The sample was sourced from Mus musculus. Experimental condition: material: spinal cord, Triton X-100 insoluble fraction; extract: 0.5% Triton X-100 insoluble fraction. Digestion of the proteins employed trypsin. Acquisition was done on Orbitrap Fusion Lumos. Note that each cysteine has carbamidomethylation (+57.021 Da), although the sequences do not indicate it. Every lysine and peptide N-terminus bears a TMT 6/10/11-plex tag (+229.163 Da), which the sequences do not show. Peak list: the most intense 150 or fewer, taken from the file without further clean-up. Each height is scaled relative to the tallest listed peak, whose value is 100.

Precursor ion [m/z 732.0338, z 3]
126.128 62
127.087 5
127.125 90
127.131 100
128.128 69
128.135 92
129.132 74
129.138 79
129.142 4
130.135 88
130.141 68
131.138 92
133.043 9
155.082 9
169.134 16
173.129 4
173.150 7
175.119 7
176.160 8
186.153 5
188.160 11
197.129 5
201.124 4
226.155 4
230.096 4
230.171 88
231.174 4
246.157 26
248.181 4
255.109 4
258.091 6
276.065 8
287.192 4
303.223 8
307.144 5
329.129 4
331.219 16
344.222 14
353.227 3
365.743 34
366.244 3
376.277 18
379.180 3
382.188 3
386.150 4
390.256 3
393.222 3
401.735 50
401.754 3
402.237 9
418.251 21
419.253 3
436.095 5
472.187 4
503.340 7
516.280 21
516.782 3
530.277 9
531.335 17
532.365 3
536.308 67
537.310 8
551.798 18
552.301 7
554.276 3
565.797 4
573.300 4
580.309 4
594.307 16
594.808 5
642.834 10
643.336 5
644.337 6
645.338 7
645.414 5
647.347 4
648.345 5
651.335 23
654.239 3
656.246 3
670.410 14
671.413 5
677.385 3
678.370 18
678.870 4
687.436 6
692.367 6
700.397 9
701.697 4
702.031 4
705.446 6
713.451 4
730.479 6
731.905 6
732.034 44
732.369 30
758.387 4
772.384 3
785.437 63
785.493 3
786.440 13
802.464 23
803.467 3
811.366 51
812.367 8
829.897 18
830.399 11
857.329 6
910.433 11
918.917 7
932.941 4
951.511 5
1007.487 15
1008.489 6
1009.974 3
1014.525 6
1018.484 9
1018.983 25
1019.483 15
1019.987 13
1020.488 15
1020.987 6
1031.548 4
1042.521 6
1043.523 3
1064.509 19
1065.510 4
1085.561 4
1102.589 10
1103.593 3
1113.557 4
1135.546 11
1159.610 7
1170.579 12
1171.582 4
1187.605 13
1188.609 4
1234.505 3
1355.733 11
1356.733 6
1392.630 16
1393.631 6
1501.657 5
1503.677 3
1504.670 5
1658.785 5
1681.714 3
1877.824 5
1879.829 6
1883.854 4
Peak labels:
126.128: reporter ion
127.087: int(GP-28)
127.125: reporter ion
127.131: reporter ion
128.128: reporter ion
128.135: reporter ion
129.132: reporter ion
129.138: reporter ion
129.142: reporter ion
130.135: reporter ion
130.141: reporter ion
131.138: reporter ion
133.043: Imm-C(cam)
155.082: int(GP)
169.134: int(PV-28)
173.129: int(SI-28)
197.129: int(PV)
201.124: int(SI)
230.096: int(PC-28)
230.171: intact tag
231.174: intact tag M+1
258.091: int(PC)
276.065: int(CD)
303.223: a1
329.129: int(PCA)
331.219: b1
344.222: b4^2
376.277: y1
386.150: int(PCAG)
390.256: a2
393.222: b5-17^2
401.735: b5^2
402.237: b5^2 M+1
418.251: b2
419.253: b2 M+1
436.095: int(CDC)
472.187: int(PVCD)
503.340: a3
530.277: b7^2
531.335: b3
536.308: y2
537.310: y2 M+1
565.797: b8^2
594.307: b9^2
594.808: b9^2 M+1
642.834: b10^2
643.336: b10^2 M+1
651.335: y3
670.410: b4-17
671.413: b4-17 M+1
687.436: b4
692.367: b11^2
732.034: parent^3
732.369: parent^3 M+1
772.384: b12^2
785.437: b5-17
786.440: b5-17 M+1
802.464: b5
803.467: b5 M+1
811.366: y4
812.367: y4 M+1
829.897: b13^2
830.399: b13^2 M+1
910.433: y5
1007.487: y6
1008.489: y6 M+1
1042.521: b7-17
1043.523: b7-17 M+1
1064.509: y7
1065.510: y7 M+1
1113.557: b8-17
1135.546: y8
1159.610: a9
1170.579: b9-17
1171.582: b9-17 M+1
1187.605: b9
1188.609: b9 M+1
1392.630: y10
1393.631: y10 M+1
1658.785: b13
ID: TSIRDPCAGPVCDCK - very high, 99%
Mods: only the fixed ones | Elemental formula: C84[13C]8H154N24[15N]2O29S3 | Calculated mass: 2193.0746 Da | Intensity explained: 78% | Backbone bonds with an ion: 13 of 14 | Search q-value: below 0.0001 | Protein: Voltage-dependent calcium channel subunit alpha-2/delta-1 (Cacna2d1, O08532) | Protein positions: 828-842 | Organism: Mus musculus | Observed mass: 2193.080 Da | Order not shown by the fragments: P6-C7